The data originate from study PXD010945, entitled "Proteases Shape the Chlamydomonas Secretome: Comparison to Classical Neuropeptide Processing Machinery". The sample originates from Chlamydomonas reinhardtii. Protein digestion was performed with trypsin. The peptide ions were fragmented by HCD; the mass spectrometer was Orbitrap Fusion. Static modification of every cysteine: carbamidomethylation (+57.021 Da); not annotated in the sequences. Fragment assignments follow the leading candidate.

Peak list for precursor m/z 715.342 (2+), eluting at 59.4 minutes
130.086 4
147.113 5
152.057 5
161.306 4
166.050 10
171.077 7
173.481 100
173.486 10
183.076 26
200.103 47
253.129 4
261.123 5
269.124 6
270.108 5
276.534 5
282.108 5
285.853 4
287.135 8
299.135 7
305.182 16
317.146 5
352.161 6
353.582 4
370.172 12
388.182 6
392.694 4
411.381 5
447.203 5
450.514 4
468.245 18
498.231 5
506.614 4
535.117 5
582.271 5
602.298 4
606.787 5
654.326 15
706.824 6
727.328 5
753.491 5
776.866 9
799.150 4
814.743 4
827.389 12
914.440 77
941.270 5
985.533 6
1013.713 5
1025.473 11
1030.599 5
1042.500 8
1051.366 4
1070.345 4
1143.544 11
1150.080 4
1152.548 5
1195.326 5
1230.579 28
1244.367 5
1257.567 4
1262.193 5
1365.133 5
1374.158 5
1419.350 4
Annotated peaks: y1 at 147.113, y3 at 305.182, y4 at 468.245, y5 at 654.326, y7 at 914.440, y8 at 1042.500, y9 at 1143.544, y10 at 1230.579, b2 at 200.103, b3 at 287.135, b4 at 388.182, y1-17 at 130.086, y8-17 at 1025.473, y10-18^2+ at 606.787, b2-17 at 183.076, b3-18 at 269.124, b3-17 at 270.108, b4-18 at 370.172, b5-18 at 498.231, precursor-17^2+ at 706.824, internal PY at 261.123, internal QST-18 at 299.135, internal QST at 317.146, internal PYW at 447.203
Putative peptide: AQSTQPYWYSAK
Probability correct: 99%
Runners-up: none close
Chemical formula: C66H92N16O20
Calculated monoisotopic mass: 1428.6674 Da
Intensity explained: 53%
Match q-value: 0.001